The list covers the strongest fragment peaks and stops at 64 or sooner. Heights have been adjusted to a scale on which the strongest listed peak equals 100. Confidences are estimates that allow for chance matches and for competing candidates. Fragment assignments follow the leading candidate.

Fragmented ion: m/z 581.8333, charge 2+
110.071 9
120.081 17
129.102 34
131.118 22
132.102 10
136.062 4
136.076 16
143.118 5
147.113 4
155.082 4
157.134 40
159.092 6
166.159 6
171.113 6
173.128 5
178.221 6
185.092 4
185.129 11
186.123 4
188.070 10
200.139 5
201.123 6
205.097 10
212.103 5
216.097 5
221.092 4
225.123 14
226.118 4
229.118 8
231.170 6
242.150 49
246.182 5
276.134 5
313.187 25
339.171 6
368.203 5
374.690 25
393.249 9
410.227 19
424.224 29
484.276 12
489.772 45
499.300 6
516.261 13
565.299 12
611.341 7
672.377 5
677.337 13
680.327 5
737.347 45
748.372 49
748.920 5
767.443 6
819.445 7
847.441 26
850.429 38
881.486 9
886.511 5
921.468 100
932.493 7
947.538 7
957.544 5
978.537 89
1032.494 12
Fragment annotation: y1 132.102; a2 157.134; b2 185.129; y2 231.170; PNR internal 368.203; y9++ 489.772; y6 611.341; PNRPPD internal 677.337; y7 767.443; y8 881.486; b9 932.493; y9 978.537
Candidate peptides:
  AIPNRPPDAVL | 0.99
Chemical formula: C52H87N15O15
Intensity explained: 25%
Bond coverage: 6 of 10
Protein: Peroxisomal multifunctional enzyme type 2 (HSD17B4, P51659)
Taxon: Homo sapiens
Order not shown by the fragments: A1-I2, P6-A9

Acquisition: The sample material stems from Homo sapiens. Measurement was carried out with no protease digestion. Which instrument and fragmentation? Orbitrap Fusion Lumos and HCD.